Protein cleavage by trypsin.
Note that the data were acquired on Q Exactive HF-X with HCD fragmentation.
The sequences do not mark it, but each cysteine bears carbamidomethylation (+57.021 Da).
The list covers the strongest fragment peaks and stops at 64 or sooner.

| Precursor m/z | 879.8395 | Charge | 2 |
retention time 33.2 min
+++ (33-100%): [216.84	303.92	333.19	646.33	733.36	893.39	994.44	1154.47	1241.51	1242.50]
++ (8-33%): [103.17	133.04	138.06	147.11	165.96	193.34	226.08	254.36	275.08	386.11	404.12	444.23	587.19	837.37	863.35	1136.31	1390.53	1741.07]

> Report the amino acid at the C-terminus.
Lysine (K).

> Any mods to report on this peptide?
Nope.

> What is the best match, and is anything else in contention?
ENCNSCTCSGQQWK (99%)

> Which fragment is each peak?
y1 = 147.11; y2 = 333.19; y5 = 646.33; y6 = 733.36; y7 = 893.39; y8 = 994.44; y9 = 1154.47; y10 = 1241.51; b3 = 404.12; y3-17 = 444.23; b2-18 = 226.08; b3-18 = 386.11; b5-18 = 587.19; internal NC = 275.08; C(cam) immonium = 133.04; y10 isotope = 1242.50

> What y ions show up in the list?
y1, y2, y5, y6, y7, y8, y9 and y10.

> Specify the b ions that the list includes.
b3.